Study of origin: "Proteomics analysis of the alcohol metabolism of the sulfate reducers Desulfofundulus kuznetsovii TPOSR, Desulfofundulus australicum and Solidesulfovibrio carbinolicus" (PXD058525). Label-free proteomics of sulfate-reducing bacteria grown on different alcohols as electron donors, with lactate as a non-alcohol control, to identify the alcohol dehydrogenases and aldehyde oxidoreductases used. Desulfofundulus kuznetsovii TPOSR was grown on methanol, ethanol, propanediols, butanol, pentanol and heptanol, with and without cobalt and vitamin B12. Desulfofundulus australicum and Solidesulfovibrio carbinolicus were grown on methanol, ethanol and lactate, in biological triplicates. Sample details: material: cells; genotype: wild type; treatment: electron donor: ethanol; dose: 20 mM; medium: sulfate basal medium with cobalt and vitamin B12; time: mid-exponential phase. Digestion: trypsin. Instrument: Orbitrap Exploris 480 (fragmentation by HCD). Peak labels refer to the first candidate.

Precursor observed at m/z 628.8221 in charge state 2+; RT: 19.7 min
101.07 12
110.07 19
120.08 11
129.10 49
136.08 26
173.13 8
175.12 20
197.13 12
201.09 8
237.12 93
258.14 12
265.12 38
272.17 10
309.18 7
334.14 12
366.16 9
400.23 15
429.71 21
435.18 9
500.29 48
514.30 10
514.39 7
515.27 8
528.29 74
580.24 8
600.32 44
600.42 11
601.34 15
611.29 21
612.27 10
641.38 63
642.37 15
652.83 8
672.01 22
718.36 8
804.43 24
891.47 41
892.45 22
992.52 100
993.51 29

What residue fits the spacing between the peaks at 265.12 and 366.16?
Peak-to-peak difference 101.04; matches threonine (T), residue mass 101.05.

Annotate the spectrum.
[(175.12, "y1 +R"), (272.17, "y2 +P"), (400.23, "y4 +GA"), (528.29, "y6 +GA"), (641.38, "y7 +I"), (804.43, "y8 +Y"), (891.47, "y9 +S"), (992.52, "y10 +T"), (265.12, "b2 +TY"), (366.16, "b3 +T"), (435.18, "b4-H2O"), (237.12, "a2"), (136.08, "imm(Y)")]

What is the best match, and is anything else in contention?
- TYTSYIGAGAPR | 99%

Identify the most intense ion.
Peak at m/z 992.52, assigned y10: the last 10 residues (TSYIGAGAPR), charge 1+.

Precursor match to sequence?
Since the calculated m/z is 628.8171, the error works out to +7.9 ppm.

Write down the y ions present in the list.
y1, y2, y4, y6, y7, y8, y9 and y10.

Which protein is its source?
Multidrug transporter AcrB (C3Y92_16870, A0A4P6HP07, Solidesulfovibrio carbinolicus), residues 594 to 605.